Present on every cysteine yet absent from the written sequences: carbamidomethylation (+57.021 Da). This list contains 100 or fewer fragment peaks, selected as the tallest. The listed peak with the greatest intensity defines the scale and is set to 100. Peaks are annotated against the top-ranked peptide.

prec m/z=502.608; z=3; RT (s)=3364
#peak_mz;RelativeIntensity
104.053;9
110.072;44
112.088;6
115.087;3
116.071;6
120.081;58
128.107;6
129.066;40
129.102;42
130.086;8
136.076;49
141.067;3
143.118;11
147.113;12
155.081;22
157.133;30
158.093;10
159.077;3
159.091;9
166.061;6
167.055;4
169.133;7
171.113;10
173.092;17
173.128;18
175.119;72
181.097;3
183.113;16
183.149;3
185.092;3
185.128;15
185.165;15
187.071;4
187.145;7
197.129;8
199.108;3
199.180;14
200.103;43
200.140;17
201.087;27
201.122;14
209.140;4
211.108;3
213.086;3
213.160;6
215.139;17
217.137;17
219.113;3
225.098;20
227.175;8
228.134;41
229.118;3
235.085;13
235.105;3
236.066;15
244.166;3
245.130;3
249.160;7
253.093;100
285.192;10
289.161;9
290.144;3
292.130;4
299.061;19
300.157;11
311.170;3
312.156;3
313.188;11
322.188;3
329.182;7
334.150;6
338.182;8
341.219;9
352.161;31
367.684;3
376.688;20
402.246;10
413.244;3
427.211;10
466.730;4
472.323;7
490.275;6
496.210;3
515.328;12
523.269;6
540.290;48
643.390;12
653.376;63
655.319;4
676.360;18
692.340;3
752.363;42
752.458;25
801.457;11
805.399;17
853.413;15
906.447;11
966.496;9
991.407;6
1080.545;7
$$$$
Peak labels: 175.12 -> y1+ +R; 290.14 -> y2+ +D; 540.29 -> y4+ +HI; 655.32 -> y5+ +D; 752.36 -> y6+ +P; 376.69 -> y6++; 853.41 -> y7+ +T; 427.21 -> y7++; 966.50 -> y8+ +L; 1080.55 -> y9+ +N; 129.07 -> b2+ +GA; 200.10 -> b3+ +A; 313.19 -> b4+ +I; 158.09 -> y1-NH3+; 523.27 -> y4-NH3+; 367.68 -> y6-H2O++; 285.19 -> a4+; 311.17 -> internal-NLT-H2O; 329.18 -> internal-NLT; 341.22 -> internal-ILN; 110.07 -> immonium H; 112.09 -> immonium R-NH3
Interpretation: GAAILNLTPDHIDR, probability 99%
PTMs: none; Formula: C65H108N20O21; Bond coverage: 11 of 13; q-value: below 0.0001; Source protein: UDP-N-acetylmuramoylalanine--D-glutamate ligase (murD, Q1D0S8); Species: Myxococcus xanthus; Order taken from the database: G1-A2, H11-I12

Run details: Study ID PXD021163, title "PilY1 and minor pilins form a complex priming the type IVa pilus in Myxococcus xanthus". Origin (species): Myxococcus xanthus DK 1622. Sample conditions: strain: DK1622 derivative. The peptides result from digestion with trypsin. The spectra were recorded on Q Exactive.